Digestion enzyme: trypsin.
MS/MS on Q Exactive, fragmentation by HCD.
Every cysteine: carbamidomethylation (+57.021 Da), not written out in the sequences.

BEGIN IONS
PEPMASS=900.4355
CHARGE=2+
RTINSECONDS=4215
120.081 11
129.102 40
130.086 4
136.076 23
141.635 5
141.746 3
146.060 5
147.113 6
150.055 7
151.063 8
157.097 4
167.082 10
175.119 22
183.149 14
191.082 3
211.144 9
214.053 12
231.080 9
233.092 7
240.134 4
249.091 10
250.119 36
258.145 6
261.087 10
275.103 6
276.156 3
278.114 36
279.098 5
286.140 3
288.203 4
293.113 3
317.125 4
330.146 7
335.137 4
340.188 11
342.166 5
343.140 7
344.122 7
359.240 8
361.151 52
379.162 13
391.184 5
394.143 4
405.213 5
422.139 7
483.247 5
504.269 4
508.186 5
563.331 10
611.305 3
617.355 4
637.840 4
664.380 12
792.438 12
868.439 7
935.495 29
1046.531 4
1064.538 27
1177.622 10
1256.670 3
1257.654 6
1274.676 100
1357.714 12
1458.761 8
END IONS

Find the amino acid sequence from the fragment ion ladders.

For precursor m/z 900.4355 and charge 2+: neutral mass 1798.856 Da.

y series, C-terminal end first, starting from the mass of water plus a proton (19.018):
y1 175.119: +156.101 = R
y2 288.203: +113.084 = L/I
y3 359.240: +71.037 = A
y5 563.331: +204.091 = maybe F + G; order not shown
y6 664.380: +101.049 = T
y7 792.438: +128.058 = Q
y8 935.495: +143.057 = E(+14.02)
y9 1064.538: +129.043 = E
y10 1177.622: +113.084 = L/I
y11 1274.676: +97.054 = P
Spacing between the final y ion and MH+: 525.19 = a gap (residues unknown)

b-ion series, N-terminus onward, starting at 1.007 (a proton):
b2 278.114: +277.107 = maybe N + Y; order not shown
b3 379.162: +101.048 = T

From b 379.162, y 1274.676 and the neutral mass: 147.03 = M(+15.99)

What the steps support is [gap 277.107]TM[Oxidation]PLEE[Methyl]QT[gap 204.091]ALR; they leave the rest open. L = Leu or Ile.

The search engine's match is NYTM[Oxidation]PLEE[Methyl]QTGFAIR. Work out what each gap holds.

- NY: calculated 277.106, observed 277.107
- GF: calculated 204.090, observed 204.091
Whole peptide: calculated 1798.856 Da, measured 1798.856.

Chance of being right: 90%
Identified fragments: 175.119: y1; 288.203: y2; 359.240: y3; 563.331: y5; 664.380: y6; 792.438: y7; 935.495: y8; 1064.538: y9; 1177.622: y10; 1274.676: y11; 637.840: y11++; 278.114: b2; 379.162: b3; 1046.531: y9-H2O; 1256.670: y11-H2O; 1257.654: y11-NH3; 1357.714: y12-CH4SO; 1458.761: y13-CH4SO; 261.087: b2-NH3; 361.151: b3-H2O; 508.186: b4-H2O; 250.119: a2; 868.439: parent-CH4SO++; 183.149: int(PL-CO); 211.144: int(PL); 231.080: int(TM[Oxidation]-H2O); 249.091: int(TM[Oxidation]); 340.188: int(PLE); 483.247: int(PLEE[Methyl]); 611.305: int(PLEE[Methyl]Q); 120.081: imm(F); 136.076: imm(Y)